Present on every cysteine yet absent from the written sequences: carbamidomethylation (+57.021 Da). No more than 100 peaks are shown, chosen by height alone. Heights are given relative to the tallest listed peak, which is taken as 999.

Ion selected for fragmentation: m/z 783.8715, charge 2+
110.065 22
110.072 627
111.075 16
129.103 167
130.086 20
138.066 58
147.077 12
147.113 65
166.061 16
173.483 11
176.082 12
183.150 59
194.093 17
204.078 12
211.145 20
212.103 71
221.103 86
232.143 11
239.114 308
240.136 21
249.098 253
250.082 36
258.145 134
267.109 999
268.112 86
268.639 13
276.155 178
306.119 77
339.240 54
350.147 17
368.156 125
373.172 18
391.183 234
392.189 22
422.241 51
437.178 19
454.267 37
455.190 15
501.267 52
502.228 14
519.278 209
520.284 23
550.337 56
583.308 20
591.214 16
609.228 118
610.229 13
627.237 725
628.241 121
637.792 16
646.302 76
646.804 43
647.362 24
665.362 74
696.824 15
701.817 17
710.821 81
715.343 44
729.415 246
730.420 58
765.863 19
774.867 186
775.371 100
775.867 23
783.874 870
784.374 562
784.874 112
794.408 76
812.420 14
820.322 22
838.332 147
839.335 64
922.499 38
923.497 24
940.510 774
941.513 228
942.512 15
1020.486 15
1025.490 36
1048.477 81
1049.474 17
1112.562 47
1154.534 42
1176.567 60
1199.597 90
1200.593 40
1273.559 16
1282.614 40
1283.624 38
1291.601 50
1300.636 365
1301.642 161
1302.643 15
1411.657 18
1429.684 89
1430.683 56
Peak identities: 267.109 is b(2)+; 783.874 is p++; 940.510 is y(8)+; 627.237 is b(6)+; 110.072 is Imm-H; 784.374 is p++ M+1; 1300.636 is y(12)+; 239.114 is a(2)+; 249.098 is b(2)-H2O+; 729.415 is y(6)+; 391.183 is y(3)+; 941.513 is y(8)+ M+1; 519.278 is y(4)+; 774.867 is p-H2O++; 276.155 is y(2)+; 129.103 is y(1)-H2O+; 1301.642 is y(12)+ M+1; 838.332 is b(8)+; 258.145 is y(2)-H2O+; 368.156 is b(3)+; 628.241 is b(6)+ M+1; 609.228 is b(6)-H2O+; 784.874 is p++ M+2; 775.371 is p-H2O++ M+1; 1199.597 is y(11)+; 1429.684 is y(13)+; 268.112 is b(2)+ M+1; 710.821 is b(13)++; 1048.477 is b(10)+; 646.302 is b(12)++; 665.362 is int. PNPIKD; 212.103 is int. PN; 147.113 is y(1)+; 839.335 is b(8)+ M+1; 1176.567 is b(11)+; 183.150 is int. PI-CO; 730.420 is y(6)+ M+1; 550.337 is int. PNPIK; 1430.683 is y(13)+ M+1; 339.240 is int. PIK; 501.267 is y(4)-H2O+; 422.241 is int. PNPI; 1291.601 is b(12)+; 1112.562 is y(10)+; 715.343 is y(13)++; 646.804 is b(12)++ M+1; 1200.593 is y(11)+ M+1; 922.499 is y(8)-H2O+; 454.267 is int. PIKD; 923.497 is y(8)-H2O+ M+1; 520.284 is y(4)+ M+1; 775.867 is p-H2O++ M+2; 392.189 is y(3)+ M+1; 820.322 is b(8)-H2O+; 211.145 is int. PI; 130.086 is y(1)-NH3+; 583.308 is int. PIKDE; 437.178 is b(4)-H2O+; 373.172 is y(3)-H2O+; 1411.657 is y(13)-H2O+; 1049.474 is b(10)+ M+1; 701.817 is b(13)-H2O++; 350.147 is b(3)-H2O+; 637.792 is b(12)-NH3++; 111.075 is Imm-H M+1; 942.512 is y(8)+ M+2; 1302.643 is y(12)+ M+2; 455.190 is b(4)+; 610.229 is b(6)-H2O+ M+1
Candidate: HETSGDPNPIKDEK [0.99]
Modifications: none
Chemical formula: C65H103N19O26
Calculated mass: 1565.7322 Da
Explained intensity: 93%
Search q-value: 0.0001
Neutral mass: 1565.728 Da
Residues whose order the peaks leave open: G5-D6, P7-N8, P9-I10

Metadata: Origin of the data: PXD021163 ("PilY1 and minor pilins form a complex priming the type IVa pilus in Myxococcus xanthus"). Organism: Myxococcus xanthus DK 1622. Conditions of this sample: strain: DK1622 derivative. The sample was digested using trypsin. MS instrument: Q Exactive.